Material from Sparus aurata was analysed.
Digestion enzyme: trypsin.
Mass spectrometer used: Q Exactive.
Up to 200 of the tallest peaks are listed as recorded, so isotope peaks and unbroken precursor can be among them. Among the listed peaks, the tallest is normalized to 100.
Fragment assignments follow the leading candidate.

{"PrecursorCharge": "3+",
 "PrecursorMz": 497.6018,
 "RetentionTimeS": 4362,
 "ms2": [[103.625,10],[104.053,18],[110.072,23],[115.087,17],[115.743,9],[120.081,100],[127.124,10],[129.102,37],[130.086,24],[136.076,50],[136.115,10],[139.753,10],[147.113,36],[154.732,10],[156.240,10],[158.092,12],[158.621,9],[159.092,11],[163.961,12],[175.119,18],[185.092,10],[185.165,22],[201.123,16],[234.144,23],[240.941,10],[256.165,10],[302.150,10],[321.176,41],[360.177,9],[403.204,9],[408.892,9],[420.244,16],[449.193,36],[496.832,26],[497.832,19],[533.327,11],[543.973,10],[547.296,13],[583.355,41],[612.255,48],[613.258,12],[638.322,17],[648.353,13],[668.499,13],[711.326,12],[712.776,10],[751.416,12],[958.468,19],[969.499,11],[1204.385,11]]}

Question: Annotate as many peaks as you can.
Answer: 147.113 y1 +K, 234.144 y2 +S, 321.176 y3 +S, 420.244 y4 +V, 533.327 y5 +L, 648.353 y6 +D, 583.355 b5, 958.468 b8 +MED, 129.102 y1-H2O, 130.086 y1-NH3, 104.053 imm M

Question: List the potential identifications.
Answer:
  LLRAEMEDLVSSK (prob. 99%)

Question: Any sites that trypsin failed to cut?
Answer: Yes, 1: after R3.

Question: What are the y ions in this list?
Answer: y1, y2, y3, y4, y5 and y6.

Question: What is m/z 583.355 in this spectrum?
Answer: The signal at m/z 583.355 corresponds to b5, namely the first 5 residues (LLRAE), charge 1+.